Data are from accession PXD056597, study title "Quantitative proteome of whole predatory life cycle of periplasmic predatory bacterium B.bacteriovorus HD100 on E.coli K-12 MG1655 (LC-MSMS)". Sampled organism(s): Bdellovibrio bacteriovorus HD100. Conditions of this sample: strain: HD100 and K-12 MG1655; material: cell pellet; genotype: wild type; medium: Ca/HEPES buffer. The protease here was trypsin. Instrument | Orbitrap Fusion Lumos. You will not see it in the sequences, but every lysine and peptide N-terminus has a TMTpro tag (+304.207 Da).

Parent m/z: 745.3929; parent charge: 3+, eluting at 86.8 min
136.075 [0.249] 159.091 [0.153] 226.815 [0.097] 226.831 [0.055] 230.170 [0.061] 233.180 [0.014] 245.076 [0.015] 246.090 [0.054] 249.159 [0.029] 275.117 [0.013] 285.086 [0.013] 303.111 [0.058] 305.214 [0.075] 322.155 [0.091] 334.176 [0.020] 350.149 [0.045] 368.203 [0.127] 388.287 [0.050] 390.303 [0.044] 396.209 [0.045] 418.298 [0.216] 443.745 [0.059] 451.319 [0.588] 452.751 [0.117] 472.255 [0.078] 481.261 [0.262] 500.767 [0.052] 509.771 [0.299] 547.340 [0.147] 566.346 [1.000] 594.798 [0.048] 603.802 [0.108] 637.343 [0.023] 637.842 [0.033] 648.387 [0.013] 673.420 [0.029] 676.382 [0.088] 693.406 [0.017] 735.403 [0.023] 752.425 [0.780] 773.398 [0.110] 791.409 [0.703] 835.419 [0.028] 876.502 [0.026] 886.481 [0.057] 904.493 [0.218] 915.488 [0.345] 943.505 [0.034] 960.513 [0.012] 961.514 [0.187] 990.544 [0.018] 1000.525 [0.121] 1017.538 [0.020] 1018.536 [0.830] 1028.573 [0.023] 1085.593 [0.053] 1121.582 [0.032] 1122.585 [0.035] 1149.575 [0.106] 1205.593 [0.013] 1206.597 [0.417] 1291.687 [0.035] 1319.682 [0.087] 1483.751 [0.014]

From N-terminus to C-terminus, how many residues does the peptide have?
It has 14 residues.

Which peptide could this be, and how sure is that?
1. IEEDLGGMGLYWDK (99%)

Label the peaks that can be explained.
566.346 is y2, 1018.536 is b7, 752.425 is y3, 791.409 is b4, 451.319 is y1, 1206.597 is b9, 915.488 is y4, 136.075 is imm(Y), 904.493 is b5, 418.298 is b1, 961.514 is b6, 159.091 is imm(W), 547.340 is b2, 368.203 is y3-NH3^2, 1000.525 is b7-H2O, 773.398 is b4-H2O, 1149.575 is b8, 322.155 is int YW-CO, 676.382 is b3, 1319.682 is b10, 305.214 is cleaved tag, 303.111 is int GGMG, 886.481 is b5-H2O, 246.090 is int GGM, 1085.593 is y6, 350.149 is int YW, 390.303 is a1, 1122.585 is a8 isotope, 1291.687 is a10, 943.505 is b6-H2O, 1121.582 is a8, 835.419 is y12-H2O^2, 876.502 is a5, 735.403 is y3-NH3, 1028.573 is y5, 334.176 is int GLY, 990.544 is a7, 245.076 is int ED, 648.387 is a3

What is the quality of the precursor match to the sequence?
The m/z should be 745.3935 in theory, so the error is -0.8 ppm.

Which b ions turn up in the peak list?
b1, b2, b3, b4, b5, b6, b7, b8, b9 and b10.

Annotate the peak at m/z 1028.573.
What appears at m/z 1028.573 is y5, namely the last 5 residues (LYWDK), charge 1+.